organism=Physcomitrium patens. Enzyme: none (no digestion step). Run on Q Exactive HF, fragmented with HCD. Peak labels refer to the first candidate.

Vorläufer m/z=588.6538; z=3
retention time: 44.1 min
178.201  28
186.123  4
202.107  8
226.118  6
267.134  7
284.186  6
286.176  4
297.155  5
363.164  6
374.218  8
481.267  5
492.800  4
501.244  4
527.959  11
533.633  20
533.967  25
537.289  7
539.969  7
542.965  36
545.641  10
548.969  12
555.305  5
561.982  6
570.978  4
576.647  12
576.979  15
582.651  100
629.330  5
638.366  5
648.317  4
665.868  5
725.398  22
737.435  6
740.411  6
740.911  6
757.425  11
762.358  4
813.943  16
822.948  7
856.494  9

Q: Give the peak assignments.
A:
ion	m/z
y2	267.134
y5	629.330
y6	757.425
y7	856.494
y8^2	492.800
y12^2	725.398
y14^3	545.641
b14^2	822.948
b3-18	297.155
b6-18	648.317
b7-18	762.358
b14-18^2	813.943
precursor-18^3	582.651
int GK	186.123

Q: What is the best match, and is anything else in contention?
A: EGKGFFNKVKKSFFT
Conf.: secure, 99%
Also possible: none